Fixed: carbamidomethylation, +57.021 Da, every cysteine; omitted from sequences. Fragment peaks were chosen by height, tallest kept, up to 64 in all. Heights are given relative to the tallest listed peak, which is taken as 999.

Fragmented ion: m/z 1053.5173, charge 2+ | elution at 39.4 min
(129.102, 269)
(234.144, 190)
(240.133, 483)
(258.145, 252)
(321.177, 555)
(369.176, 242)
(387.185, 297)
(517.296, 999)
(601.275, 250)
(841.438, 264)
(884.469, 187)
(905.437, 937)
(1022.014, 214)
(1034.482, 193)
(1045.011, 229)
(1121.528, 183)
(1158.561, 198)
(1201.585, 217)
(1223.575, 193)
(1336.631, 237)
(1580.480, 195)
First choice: EKEVDGLLTSEPM(ox)GSPVSSK
Est. probability: 0.99
Mods: oxidation on M13 | Precursor error: +0.1 ppm | Share of listed intensity explained: 88% | Cleavages seen: 10 of 19 | Organism: Homo sapiens
Matched peaks: y(5) (517.30); y(9) (905.44); y(3) (321.18); b(2)-H2O (240.13); b(3) (387.19); y(1)-H2O (129.10); y(9)-CH4SO (841.44); b(2) (258.15); b(5) (601.28); b(3)-H2O (369.18); precursor-NH3^2 (1045.01); b(11) (1201.59); y(12)-CH4SO (1158.56); y(10) (1034.48); y(2) (234.14); b(8) (884.47); y(11) (1121.53)

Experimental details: Sample origin: Homo sapiens. Sample details: treatment: Flag-p85α plasmid transfection; extract: anti-Flag immunoprecipitation, SDS-PAGE in-gel digest. Peptides were produced with trypsin as the protease. Peptides were fragmented with HCD and the spectra were recorded on Q Exactive.